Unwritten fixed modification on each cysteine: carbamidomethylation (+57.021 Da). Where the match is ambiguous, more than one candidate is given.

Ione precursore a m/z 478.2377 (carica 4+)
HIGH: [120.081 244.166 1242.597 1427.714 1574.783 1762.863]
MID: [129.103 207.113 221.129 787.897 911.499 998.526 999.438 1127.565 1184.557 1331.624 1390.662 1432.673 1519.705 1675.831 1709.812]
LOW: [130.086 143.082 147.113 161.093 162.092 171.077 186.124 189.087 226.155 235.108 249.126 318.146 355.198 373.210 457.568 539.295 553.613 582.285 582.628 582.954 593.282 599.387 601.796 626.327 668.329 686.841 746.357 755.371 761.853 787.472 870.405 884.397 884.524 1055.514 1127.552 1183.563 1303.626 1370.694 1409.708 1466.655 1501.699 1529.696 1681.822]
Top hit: FSTFGKDESPLRGDEPK (prob. 99%)
Modified residues: none | Chemical formula: C84H128N22O29 | Monoisotopic mass: 1908.9218 Da | Precursor error: -0.0 ppm | Matched intensity: 72% | Backbone bonds with an ion: 12 of 16 | Precursor neutral mass: 1908.922 Da | Residues whose order the peaks leave open: P10-D14
Matched peaks: {"F immonium": 120.08, "y13": 1427.71, "y16": 1762.86, "y2": 244.17, "y11": 1242.60, "y14": 1574.78, "y15": 1675.83, "a2": 207.11, "int TF-CO": 221.13, "y9": 998.53, "y1-H2O": 129.10, "y14++": 787.90, "b9": 999.44, "y10": 1127.57, "y8": 911.50, "y12": 1370.69, "y3-H2O": 355.20, "y2-H2O": 226.16, "int GK": 186.12, "b2": 235.11, "y13-H2O": 1409.71, "y1": 147.11, "b3-H2O": 318.15, "int ST": 189.09, "int ST-CO": 161.09, "int TF": 249.13, "y3": 373.21, "y1-NH3": 130.09, "int PLRGD": 539.30, "y12+++": 457.57, "int ST-H2O": 171.08}

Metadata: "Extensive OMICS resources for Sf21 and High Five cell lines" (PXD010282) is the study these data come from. The study's record names Spodoptera frugiperda and Trichoplusia ni. Sample conditions: strain: High Five; material: cells; extract: tryptic peptides, high pH reversed-phase prefractionated; method: MaxQuant Andromeda peak list, HCD FTMS. Protein digestion was performed with trypsin. The software merged each recognised isotope cluster into one peak at charge 1.